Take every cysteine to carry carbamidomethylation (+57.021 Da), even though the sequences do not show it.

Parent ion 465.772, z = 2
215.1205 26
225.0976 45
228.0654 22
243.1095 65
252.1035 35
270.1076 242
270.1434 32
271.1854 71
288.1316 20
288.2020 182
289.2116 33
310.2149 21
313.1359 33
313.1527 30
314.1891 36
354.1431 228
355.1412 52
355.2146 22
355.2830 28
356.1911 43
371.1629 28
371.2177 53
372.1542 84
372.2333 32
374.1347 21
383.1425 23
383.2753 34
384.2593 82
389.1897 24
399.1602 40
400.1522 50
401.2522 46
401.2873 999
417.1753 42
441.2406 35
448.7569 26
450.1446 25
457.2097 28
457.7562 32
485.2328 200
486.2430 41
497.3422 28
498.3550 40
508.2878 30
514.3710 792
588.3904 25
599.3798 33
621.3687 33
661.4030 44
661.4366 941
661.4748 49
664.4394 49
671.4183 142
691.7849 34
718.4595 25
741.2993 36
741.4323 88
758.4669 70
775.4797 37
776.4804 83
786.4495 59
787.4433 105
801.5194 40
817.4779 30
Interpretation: TNSNILLR (fair)
Precursor neutral mass: 929.529 Da
Fragment assignments:
401.2873  y3
514.3710  y4
288.2020  y2
384.2593  y3-NH3
400.1522  b4-NH3
417.1753  b4
399.1602  b4-H2O
383.2753  y3-H2O
497.3422  y4-NH3

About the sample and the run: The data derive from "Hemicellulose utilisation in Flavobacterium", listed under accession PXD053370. The specimen is from Flavobacterium sp. F52. Recorded for this sample: material: whole cells; medium: minimal A medium with glucose. The proteins underwent trypsin digestion. Which instrument? Orbitrap Fusion.